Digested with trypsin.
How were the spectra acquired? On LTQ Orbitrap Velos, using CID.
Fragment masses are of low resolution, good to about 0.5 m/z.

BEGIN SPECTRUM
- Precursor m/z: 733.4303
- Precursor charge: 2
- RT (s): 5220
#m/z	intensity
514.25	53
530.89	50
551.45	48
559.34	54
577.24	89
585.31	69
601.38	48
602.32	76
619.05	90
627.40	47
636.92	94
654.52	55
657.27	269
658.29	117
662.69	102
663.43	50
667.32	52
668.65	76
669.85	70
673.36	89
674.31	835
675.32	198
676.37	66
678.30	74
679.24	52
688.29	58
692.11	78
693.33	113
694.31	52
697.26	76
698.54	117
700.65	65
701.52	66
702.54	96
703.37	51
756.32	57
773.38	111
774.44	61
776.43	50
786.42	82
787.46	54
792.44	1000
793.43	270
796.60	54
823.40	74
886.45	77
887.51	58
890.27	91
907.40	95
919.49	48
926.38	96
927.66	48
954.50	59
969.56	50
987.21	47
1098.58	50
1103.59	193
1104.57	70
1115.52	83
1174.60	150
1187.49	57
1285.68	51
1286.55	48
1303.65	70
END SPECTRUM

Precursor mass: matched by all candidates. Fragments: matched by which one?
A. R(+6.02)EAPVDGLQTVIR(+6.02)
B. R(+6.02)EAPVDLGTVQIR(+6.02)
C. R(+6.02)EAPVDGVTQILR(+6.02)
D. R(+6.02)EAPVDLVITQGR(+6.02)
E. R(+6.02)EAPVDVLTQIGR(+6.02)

The answer is R(+6.02)EAPVDVLTQIGR(+6.02), option E. b and y ions matched: 8 for A, 10 for B, 8 for C, 11 for D and 13 for E.

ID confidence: 99%
Fragment ions:
- y6, 693.33
- y7, 792.44
- y8, 907.40
- y10, 1103.59
- y11, 1174.60
- y12, 1303.65
- b5, 559.34
- b6, 674.31
- b7, 773.38
- b8, 886.45
- b10, 1115.52
- b6-NH3, 657.27
- b7-NH3, 756.32
- b9-H2O, 969.56
- b10-NH3, 1098.58
- b6-NH3 isotope, 658.29
- y6 isotope, 694.31
- y7 isotope, 793.43
- y10 isotope, 1104.57